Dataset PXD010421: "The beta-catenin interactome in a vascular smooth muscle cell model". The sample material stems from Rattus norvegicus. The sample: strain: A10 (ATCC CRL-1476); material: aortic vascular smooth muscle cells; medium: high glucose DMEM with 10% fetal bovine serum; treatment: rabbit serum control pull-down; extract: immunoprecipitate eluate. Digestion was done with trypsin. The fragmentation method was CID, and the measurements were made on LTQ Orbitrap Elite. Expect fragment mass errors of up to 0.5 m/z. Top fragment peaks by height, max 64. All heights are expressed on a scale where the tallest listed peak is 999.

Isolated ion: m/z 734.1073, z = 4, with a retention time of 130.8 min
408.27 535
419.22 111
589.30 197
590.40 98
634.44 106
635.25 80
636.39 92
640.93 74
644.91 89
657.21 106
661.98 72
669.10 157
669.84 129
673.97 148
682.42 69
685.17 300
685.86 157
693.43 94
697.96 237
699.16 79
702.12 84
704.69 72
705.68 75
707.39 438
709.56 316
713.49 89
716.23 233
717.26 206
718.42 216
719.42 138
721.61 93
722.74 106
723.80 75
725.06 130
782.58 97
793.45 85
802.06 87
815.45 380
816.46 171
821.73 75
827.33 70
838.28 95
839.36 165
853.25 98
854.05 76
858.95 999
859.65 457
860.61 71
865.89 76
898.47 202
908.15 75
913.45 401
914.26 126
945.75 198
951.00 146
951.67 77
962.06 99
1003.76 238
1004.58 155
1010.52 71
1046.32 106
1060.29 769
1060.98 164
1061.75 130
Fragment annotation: y7++ 408.27, y3 419.22, y5 589.30, y5 isotope 590.40, y6 718.42, y7 815.45, y7 isotope 816.46, y14++ 838.28, y16++ 951.00, b17++ 1003.76, b18++ 1060.29
What it could be:
  VPYPVFESNPEFLYVEGLPEGIPFR with a calcium ion in place of two protons (+37.947 Da); the site is not settled: 0.40